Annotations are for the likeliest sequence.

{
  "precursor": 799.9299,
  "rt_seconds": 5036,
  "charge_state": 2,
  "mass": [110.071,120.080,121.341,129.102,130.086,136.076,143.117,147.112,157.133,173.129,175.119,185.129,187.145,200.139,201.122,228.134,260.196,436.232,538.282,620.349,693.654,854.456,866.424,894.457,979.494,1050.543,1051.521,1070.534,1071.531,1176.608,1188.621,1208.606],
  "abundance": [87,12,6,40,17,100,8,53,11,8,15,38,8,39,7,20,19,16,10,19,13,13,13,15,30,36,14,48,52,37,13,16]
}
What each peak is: imm H = 110.071; y1-H2O = 129.102; y1-NH3 = 130.086; imm Y = 136.076; y1 = 147.112; a2 = 157.133; b2 = 185.129; internal IN-CO = 200.139; internal IN = 228.134; y2 = 260.196; internal AINH = 436.232; y4 = 538.282; b6 = 620.349; y7 = 866.424; y9 = 1050.543
Likeliest peptide: LAINHAINVDDYIK, probability 99%
Modified residues: none
Formula: C72H115N19O22
Calculated mass: 1597.8464 Da
Precursor error: -0.7 ppm
Backbone bonds with an ion: 7 of 13
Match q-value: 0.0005
Neutral mass: 1597.845 Da

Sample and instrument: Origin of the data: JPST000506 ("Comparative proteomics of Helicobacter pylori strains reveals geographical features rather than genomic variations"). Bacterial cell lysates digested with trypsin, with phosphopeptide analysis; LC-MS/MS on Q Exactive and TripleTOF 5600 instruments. Conditions of this sample: organism: Helicobacter pylori. Proteins were subjected to digestion with trypsin.